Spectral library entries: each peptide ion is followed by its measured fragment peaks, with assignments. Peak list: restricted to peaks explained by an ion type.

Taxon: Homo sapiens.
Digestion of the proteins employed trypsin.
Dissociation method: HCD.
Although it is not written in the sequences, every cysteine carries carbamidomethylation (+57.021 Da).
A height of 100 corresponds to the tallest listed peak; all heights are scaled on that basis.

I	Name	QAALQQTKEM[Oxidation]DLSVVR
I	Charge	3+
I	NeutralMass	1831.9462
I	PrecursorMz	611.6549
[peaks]
101.072 : 49 = a1; 102.056 : 15 = immonium E;
158.092 : 16 = y1-NH3; 172.108 : 35 = a2;
175.119 : 100 = y1; 182.092 : 48 = b2-H2O;
183.077 : 16 = b2-NH3; 200.103 : 31 = b2;
253.130 : 38 = b3-H2O; 254.112 : 18 = b3-NH3;
257.161 : 16 = y2-NH3; 271.141 : 22 = b3;
274.187 : 21 = y2; 366.215 : 23 = b4-H2O;
367.198 : 15 = b4-NH3; 373.256 : 20 = y3;
460.289 : 82 = y4; 494.273 : 33 = b5-H2O;
546.792 : 19 = y9++; 573.372 : 97 = y5;
622.333 : 25 = b6-H2O; 652.336 : 22 = y11-H2O++;
652.836 : 22 = y11-NH3++; 688.401 : 46 = y6;
716.863 : 26 = y12-NH3++; 771.437 : 71 = y7-CH4SO;
835.435 : 25 = y7; 900.479 : 91 = y8-CH4SO;
964.479 : 29 = y8; 1028.578 : 30 = y9-CH4SO;
1129.624 : 22 = y10-CH4SO
Reliability: 99%

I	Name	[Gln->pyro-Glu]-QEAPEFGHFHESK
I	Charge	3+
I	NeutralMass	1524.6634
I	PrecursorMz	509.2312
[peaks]
110.072 : 26 = immonium H; 120.082 : 19 = immonium F;
129.103 : 57 = y1-H2O; 130.087 : 18 = y1-NH3;
141.103 : 11 = AP-CO internal; 147.114 : 23 = y1;
169.098 : 11 = AP internal; 199.109 : 92 = PE-CO internal;
201.088 : 10 = EA internal; 213.088 : 27 = a2;
216.136 : 30 = y2-H2O; 227.104 : 100 = PE internal;
234.146 : 99 = y2; 241.083 : 69 = b2;
249.100 : 11 = HE-H2O internal; 267.110 : 28 = HE internal;
284.126 : 15 = a3; 285.136 : 34 = HF internal;
312.121 : 14 = b3; 342.158 : 22 = FGH internal;
345.179 : 45 = y3-H2O; 363.190 : 21 = y3;
374.173 : 19 = PEF internal; 392.693 : 21 = y6++;
405.527 : 50 = y10+++; 414.180 : 25 = FHE internal;
421.204 : 17 = y7++; 482.241 : 16 = y4-H2O;
485.733 : 11 = y8-H2O++; 494.739 : 44 = y8++;
500.250 : 56 = y4; 550.254 : 43 = y9-H2O++;
568.255 : 28 = PEFGH internal; 598.781 : 14 = y10-H2O++;
599.285 : 15 = y10-H2O++ isotope; 607.787 : 45 = y10++;
608.283 : 46 = y10++ isotope; 647.319 : 60 = y5;
715.324 : 22 = PEFGHF internal; 784.378 : 16 = y6;
824.380 : 10 = y7-NH3; 841.399 : 34 = y7;
970.457 : 11 = y8-H2O; 988.469 : 55 = y8
Reliability: 99%

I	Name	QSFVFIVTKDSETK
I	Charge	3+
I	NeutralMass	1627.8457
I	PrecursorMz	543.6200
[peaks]
101.071 : 11 = a1; 102.056 : 4 = immonium E;
120.081 : 100 = immonium F; 129.103 : 67 = y1-H2O;
130.087 : 16 = y1-NH3; 147.113 : 13 = y1;
173.129 : 36 = VT-CO internal; 185.165 : 16 = IV-CO internal;
198.088 : 6 = b2-H2O; 199.072 : 7 = b2-NH3;
201.124 : 21 = VT internal; 207.113 : 12 = SF-CO internal;
213.160 : 6 = IV internal; 219.150 : 19 = FV-CO internal;
230.151 : 12 = y2-H2O; 233.165 : 30 = FI-CO internal;
235.108 : 6 = SF internal; 247.144 : 12 = FV internal;
248.162 : 20 = y2; 261.160 : 12 = FI internal;
360.226 : 4 = VFI internal; 404.706 : 11 = y7++;
444.223 : 17 = b4-H2O; 454.241 : 13 = y8++;
464.234 : 14 = y4; 510.786 : 10 = y9++;
537.617 : 4 = precursor-H2O+++; 561.252 : 5 = y5-H2O;
579.262 : 19 = y5; 584.315 : 13 = y10++;
591.293 : 31 = b5-H2O; 689.349 : 4 = y6-H2O;
704.375 : 12 = b6-H2O; 707.360 : 15 = y6;
808.405 : 53 = y7; 907.475 : 36 = y8;
1020.550 : 5 = y9
Reliability: 99%

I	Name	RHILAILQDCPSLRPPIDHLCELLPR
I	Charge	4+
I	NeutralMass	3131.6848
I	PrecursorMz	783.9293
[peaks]
242.149 : 8 = LQ internal; 244.091 : 11 = QD internal;
251.149 : 5 = HI internal; 255.145 : 12 = y2-NH3;
272.170 : 19 = y2; 294.165 : 5 = b2;
296.189 : 6 = b5++; 357.177 : 8 = LQD internal;
385.255 : 6 = y3; 403.165 : 5 = LCE internal;
407.249 : 7 = b3; 492.340 : 6 = a4;
498.340 : 20 = y4; 520.336 : 23 = b4;
591.371 : 89 = b5; 627.379 : 16 = y5;
676.461 : 22 = a6; 687.431 : 5 = b6-NH3;
704.456 : 100 = b6; 787.411 : 94 = y6;
789.544 : 6 = a7; 817.538 : 48 = b7;
900.492 : 45 = y7; 957.025 : 17 = y16++;
1037.548 : 59 = y8; 1048.579 : 13 = b18++;
1060.623 : 61 = b9; 1152.588 : 29 = y9;
1220.648 : 8 = b10
Reliability: 99%